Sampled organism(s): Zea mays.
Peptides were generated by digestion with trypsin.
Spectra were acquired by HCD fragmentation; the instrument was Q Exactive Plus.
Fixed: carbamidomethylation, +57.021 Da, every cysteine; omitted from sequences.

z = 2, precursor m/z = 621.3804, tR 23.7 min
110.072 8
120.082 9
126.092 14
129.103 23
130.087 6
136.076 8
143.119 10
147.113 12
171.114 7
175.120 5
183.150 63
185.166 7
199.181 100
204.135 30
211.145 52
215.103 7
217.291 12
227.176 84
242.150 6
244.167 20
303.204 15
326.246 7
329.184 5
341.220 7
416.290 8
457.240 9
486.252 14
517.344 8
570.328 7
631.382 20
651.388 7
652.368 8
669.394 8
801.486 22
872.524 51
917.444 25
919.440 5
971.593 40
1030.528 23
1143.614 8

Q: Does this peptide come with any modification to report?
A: Yes. Present: malonylation on K5.

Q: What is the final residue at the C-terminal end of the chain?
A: It is lysine (K).

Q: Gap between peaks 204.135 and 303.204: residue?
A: The peaks are 99.069 apart, matching valine (V) with residue mass 99.068.

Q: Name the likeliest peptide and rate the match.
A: LLVAK(mal)NTLVGK
Match probability: 99%

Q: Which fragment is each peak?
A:
129.103: y1-H2O
130.087: y1-NH3
147.113: y1
199.181: a2
204.135: y2
227.176: b2
303.204: y3
326.246: b3
329.184: internal NTL
416.290: y4
631.382: y6

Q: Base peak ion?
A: At m/z 199.181 the ion is a2, which denotes the first 2 residues (LL), charge 1+, minus CO.